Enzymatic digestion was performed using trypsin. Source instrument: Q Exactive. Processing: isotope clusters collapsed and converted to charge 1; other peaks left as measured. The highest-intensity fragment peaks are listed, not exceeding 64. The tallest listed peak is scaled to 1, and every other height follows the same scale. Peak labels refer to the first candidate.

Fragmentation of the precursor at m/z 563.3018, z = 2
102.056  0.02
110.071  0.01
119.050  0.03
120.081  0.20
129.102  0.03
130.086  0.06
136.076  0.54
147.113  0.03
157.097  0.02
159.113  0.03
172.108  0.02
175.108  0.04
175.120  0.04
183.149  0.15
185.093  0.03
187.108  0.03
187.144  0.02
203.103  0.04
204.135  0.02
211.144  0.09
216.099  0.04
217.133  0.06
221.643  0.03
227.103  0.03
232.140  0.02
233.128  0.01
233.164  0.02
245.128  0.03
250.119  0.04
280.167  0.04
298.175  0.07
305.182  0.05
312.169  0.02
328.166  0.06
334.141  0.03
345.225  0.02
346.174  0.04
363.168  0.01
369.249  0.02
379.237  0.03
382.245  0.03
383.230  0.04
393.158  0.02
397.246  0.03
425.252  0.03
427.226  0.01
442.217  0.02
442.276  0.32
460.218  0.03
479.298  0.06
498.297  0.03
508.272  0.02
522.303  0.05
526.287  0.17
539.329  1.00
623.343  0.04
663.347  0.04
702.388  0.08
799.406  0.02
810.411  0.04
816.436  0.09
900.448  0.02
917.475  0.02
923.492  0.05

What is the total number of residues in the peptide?
10 residues long.

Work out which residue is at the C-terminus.
The residue is lysine (K).

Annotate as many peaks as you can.
y1 +K (147.113), y2 +G (204.135), y3 +T (305.182), y6 +NMI (663.347), y7 +F (810.411), b2 +TT (203.103), y1-H2O (129.102), y1-NH3 (130.086), y2-NH3 (187.108), b2-H2O (185.093), b3-H2O (298.175), a2 (175.108), Imm-F (120.081)

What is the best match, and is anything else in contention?
* TTLFNMITGK | 99%

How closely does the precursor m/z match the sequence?
Calculated m/z 563.3023 implies an error of -0.8 ppm.

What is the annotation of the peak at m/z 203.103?
The ion b2 accounts for m/z 203.103: the first 2 residues (TT), charge 1+.

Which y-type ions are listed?
y1, y2, y3, y6 and y7.